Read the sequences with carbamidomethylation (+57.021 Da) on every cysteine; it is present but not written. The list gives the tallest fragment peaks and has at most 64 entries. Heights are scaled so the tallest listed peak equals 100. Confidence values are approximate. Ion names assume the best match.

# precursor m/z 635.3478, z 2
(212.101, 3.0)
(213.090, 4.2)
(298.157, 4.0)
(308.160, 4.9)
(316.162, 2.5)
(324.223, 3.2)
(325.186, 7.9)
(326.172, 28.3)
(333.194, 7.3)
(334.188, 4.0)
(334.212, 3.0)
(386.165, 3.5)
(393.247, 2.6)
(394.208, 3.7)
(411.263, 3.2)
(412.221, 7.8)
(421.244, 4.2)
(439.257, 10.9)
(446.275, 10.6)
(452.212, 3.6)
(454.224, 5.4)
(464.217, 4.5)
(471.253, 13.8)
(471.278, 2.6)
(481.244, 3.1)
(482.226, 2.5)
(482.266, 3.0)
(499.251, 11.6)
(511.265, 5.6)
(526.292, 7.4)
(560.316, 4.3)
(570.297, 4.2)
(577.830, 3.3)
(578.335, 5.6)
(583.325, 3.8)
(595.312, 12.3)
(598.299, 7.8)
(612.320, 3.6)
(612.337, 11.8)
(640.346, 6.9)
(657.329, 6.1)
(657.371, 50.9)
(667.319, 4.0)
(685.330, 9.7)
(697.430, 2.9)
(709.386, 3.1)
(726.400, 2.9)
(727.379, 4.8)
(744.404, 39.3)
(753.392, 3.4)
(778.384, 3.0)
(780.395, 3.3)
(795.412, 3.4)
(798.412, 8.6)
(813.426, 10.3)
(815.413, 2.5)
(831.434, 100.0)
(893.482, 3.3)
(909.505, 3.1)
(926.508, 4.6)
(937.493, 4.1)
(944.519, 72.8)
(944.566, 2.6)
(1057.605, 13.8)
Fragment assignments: internal PN (212.101) | b2 (213.090) | b3-H2O (308.160) | y2-NH3 (316.162) | internal PNL (325.186) | b3 (326.172) | y2 (333.194) | internal SSPN (386.165) | a4 (411.263) | internal SPNL (412.221) | b4-H2O (421.244) | b4 (439.257) | y3 (446.275) | internal PNLW (511.265) | b5 (526.292) | y4 (560.316) | y10 2+ (577.830) | b6-H2O (595.312) | y5-NH3 (640.346) | y5 (657.371) | y6-H2O (726.400) | y6-NH3 (727.379) | y6 (744.404) | y7-H2O (813.426) | y7 (831.434) | a9 (909.505) | y8-H2O (926.508) | b9 (937.493) | y8 (944.519) | y9 (1057.605)
Proposed peptide: DPLLSSPNLWK
Posterior probability: 0.99
Modifications: none
Calculated monoisotopic mass: 1268.6765 Da
Mass error: +3.6 ppm
Share of listed intensity explained: 73%
Cleavages seen: 9 of 10
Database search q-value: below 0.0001
Protein match: Complement factor H like 1 (LOC115158772, A0A674A4Z6)
Neutral mass: 1268.681 Da
Stretches of unproven order: W10-K11

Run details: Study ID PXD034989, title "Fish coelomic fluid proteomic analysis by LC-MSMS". Proteins were subjected to digestion with trypsin. MS/MS acquired on timsTOF Pro.